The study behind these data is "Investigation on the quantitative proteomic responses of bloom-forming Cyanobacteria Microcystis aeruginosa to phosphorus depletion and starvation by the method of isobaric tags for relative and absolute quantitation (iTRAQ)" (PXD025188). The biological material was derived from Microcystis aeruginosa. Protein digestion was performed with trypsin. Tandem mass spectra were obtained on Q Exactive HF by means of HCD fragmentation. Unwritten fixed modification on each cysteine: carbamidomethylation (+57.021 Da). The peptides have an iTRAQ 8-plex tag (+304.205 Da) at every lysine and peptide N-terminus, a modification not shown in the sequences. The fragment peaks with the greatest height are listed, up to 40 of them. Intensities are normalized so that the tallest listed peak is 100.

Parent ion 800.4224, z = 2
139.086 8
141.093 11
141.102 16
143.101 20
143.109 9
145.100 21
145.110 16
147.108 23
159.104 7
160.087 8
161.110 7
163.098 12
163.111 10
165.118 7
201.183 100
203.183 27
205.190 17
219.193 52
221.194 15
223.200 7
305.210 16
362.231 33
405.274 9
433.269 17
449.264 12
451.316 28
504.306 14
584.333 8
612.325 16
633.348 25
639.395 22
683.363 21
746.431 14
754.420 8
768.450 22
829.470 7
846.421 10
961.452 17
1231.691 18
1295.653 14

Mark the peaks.
m/z 305.21: tag ion
m/z 362.23: b1+
m/z 449.26: b2+
m/z 451.32: y1+
m/z 584.33: a3+
m/z 612.33: b3+
m/z 639.40: y3+
m/z 683.36: b4+
m/z 754.42: y4+
m/z 846.42: b5+
m/z 961.45: b6+

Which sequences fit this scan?
GSYAYN[+0.9840]STK
Match probability: 0.99
Lower-ranked matches: none

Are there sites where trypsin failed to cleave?
No missed sites.

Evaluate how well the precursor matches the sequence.
Since the calculated m/z is 800.4274, the error works out to -6.2 ppm.

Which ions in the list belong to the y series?
y1, y3 and y4.

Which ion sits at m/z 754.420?
m/z 754.420, ion y4+, the last 4 residues (NSTK), charge 1+.